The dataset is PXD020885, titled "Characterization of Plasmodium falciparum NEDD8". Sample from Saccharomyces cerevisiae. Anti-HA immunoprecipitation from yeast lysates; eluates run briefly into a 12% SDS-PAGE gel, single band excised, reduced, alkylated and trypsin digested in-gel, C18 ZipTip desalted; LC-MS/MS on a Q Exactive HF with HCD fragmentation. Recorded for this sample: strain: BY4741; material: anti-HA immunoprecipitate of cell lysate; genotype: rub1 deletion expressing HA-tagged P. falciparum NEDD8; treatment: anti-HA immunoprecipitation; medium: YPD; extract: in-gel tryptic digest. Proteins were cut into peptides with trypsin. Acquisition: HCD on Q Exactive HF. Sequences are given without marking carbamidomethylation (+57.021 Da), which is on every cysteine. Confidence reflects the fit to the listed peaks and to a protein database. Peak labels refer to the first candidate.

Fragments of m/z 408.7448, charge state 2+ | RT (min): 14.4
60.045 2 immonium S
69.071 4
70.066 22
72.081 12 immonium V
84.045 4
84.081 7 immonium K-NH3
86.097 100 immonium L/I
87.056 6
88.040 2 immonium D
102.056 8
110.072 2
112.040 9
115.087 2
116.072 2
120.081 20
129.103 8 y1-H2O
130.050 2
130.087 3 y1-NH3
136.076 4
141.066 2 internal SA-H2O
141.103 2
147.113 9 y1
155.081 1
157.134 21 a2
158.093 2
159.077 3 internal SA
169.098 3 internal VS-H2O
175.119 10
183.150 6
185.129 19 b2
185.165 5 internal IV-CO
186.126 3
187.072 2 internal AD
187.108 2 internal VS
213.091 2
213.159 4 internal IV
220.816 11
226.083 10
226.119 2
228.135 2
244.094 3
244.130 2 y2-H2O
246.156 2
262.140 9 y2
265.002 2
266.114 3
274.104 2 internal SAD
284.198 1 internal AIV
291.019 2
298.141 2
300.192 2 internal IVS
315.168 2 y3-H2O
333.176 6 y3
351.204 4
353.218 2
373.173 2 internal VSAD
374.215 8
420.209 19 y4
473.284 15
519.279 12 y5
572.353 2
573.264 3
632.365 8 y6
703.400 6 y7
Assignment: IAIVSADK (very strong)
Mods: none
Formula: C36H65N9O12
Calculated monoisotopic mass: 815.4753 Da
Precursor mass error: -0.3 ppm
Matched intensity: 60%
Bonds covered: 7 of 7
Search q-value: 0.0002
Taxon: Saccharomyces cerevisiae